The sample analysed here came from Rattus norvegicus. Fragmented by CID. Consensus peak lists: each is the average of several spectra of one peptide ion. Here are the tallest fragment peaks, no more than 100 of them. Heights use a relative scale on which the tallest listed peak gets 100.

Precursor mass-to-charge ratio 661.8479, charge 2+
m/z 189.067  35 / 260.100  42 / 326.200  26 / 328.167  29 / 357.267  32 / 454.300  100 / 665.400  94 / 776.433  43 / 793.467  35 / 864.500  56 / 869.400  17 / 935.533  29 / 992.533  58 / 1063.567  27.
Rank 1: MGAAGAAQPNPPLK
Match confidence: secure, 99%
Mods: none | Molecular formula: C57H95N17O17S | Monoisotopic mass: 1321.6813 Da
Marked peaks: b_2+ 189.07 | b_3+ 260.10 | y_4+ 454.30 | y_6+ 665.40 | y_7-NH3+ 776.43 | y_7+ 793.47 | y_8+ 864.50 | b_10+ 869.40 | y_9+ 935.53 | y_10+ 992.53 | y_11+ 1063.57